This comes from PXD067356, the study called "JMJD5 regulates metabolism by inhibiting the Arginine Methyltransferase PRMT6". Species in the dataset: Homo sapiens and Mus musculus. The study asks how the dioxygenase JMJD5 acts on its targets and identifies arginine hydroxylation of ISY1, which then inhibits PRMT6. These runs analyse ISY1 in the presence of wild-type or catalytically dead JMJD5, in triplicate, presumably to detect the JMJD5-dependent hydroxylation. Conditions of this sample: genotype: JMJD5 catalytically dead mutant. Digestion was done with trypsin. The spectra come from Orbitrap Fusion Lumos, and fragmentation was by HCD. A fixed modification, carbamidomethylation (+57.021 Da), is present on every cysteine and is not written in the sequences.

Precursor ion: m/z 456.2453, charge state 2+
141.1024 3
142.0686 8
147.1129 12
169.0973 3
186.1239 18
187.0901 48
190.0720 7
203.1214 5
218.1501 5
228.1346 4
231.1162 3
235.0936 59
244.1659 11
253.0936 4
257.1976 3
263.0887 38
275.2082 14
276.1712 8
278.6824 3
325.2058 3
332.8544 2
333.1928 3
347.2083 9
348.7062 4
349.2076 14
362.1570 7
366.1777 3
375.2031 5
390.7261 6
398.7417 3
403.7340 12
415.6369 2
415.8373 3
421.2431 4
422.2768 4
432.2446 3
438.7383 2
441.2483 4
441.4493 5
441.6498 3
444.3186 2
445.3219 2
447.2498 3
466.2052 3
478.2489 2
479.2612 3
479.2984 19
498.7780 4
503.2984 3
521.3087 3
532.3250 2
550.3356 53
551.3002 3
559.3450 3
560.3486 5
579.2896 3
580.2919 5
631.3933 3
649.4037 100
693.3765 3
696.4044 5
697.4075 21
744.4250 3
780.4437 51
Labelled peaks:
* 147.1129 = y1
* 203.1214 = int. MV-CO
* 228.1346 = int. VAG
* 231.1162 = int. MV
* 235.0936 = a2
* 257.1976 = y2-H2O
* 263.0887 = b2
* 275.2082 = y2
* 276.1712 = int. FK
* 325.2058 = y6++
* 333.1928 = int. GFK
* 362.1570 = b3
* 375.2031 = int. VAGF
* 390.7261 = y7++
* 422.2768 = y3
* 479.2984 = y4
* 550.3356 = y5
* 649.4037 = y6
* 780.4437 = y7
Proposed peptide: MMVAGFKK 99%
Modifications: none; Monoisotopic mass: 910.4769 Da; Mass error: -0.9 ppm; Backbone bonds with an ion: 7 of 7; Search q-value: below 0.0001; Neutral mass: 910.476 Da
Apparently also in the isolation window: NVHDLLAK/2 at m/z 455.26, with y2 218.1501, y4 444.3186, b4 466.2052, y5 559.3450, b5 579.2896, y6 696.4044